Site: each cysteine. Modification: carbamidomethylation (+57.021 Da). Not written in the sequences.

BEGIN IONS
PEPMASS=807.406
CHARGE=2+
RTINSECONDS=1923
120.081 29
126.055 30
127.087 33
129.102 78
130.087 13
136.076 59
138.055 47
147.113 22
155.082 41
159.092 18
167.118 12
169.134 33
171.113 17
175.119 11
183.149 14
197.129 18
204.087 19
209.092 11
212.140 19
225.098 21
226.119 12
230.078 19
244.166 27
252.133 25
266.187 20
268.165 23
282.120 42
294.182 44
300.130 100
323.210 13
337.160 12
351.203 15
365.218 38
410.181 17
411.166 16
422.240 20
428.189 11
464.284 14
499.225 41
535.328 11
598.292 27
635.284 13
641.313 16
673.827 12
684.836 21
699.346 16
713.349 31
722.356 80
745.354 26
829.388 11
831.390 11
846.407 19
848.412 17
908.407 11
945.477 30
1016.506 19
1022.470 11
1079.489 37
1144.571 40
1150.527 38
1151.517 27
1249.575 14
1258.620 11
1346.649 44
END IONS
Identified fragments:
300.130: y3 +HSG
428.189: y4 +Q
499.225: y5 +A
598.292: y6 +V
745.354: y7 +F
1022.470: y9 +NY
1079.489: y10 +G
1150.527: y11 +A
1346.649: y13 +PV
673.827: y13^2
722.356: y14^2 +P
171.113: b2 +LG
268.165: b3 +P
365.218: b4 +P
464.284: b5 +V
535.328: b6 +A
282.120: y3-18
410.181: y4-18
411.166: y4-17
713.349: y14-18^2
127.087: int GP-28
155.082: int GP
169.134: int PV-28
197.129: int PV
225.098: int HS
252.133: int GPP
294.182: int PPV
337.160: int AQH
351.203: int GPPV
422.240: int PPVAG
120.081: Imm-F
136.076: Imm-Y
Top candidate: LGPPVAGNYFVAQHSG [99%]
Modified residues: none | Formula: C74H108N20O21 | Explained intensity: 60% | Bonds covered: 11 of 15 | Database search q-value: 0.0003 | Precursor neutral mass: 1612.797 Da | Order not fixed by the main ion series: L1-G2, N8-Y9, H14-G16

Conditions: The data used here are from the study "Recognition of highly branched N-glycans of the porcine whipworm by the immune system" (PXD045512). The sample is from Trichuris suis. Proteolytic enzyme: trypsin. The spectra were recorded on Q Exactive.